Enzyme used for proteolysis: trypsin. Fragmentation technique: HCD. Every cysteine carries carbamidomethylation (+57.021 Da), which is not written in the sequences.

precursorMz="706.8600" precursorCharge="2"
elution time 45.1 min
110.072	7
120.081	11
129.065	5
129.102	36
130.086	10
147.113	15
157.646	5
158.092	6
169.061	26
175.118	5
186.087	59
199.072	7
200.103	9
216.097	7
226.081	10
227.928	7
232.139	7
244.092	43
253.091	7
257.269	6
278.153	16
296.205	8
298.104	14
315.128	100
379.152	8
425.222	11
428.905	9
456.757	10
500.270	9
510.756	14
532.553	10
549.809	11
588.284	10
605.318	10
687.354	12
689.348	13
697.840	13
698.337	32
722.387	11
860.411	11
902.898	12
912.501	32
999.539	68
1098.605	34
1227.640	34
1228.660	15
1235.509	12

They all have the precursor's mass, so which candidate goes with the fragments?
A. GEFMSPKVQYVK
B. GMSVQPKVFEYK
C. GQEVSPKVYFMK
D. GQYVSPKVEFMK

Chosen: C (GQEVSPKVYFMK). How many b and y ions match? 1 for A, 1 for B, 14 for C and 5 for D.

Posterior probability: 0.99
Assignments:
  315.128 b3
  999.539 y8
  186.087 b2
  129.102 y1-H2O
  1098.605 y9
  1227.640 y10
  912.501 y7
  169.061 b2-NH3
  278.153 y2
  147.113 y1
  298.104 b3-NH3
  687.354 y5
  120.081 Imm-F
  425.222 y3
  549.809 y9²⁺
  130.086 y1-NH3
  588.284 y4
  456.757 y7²⁺
  605.318 y10-H2O²⁺
  500.270 y8²⁺
  158.092 a2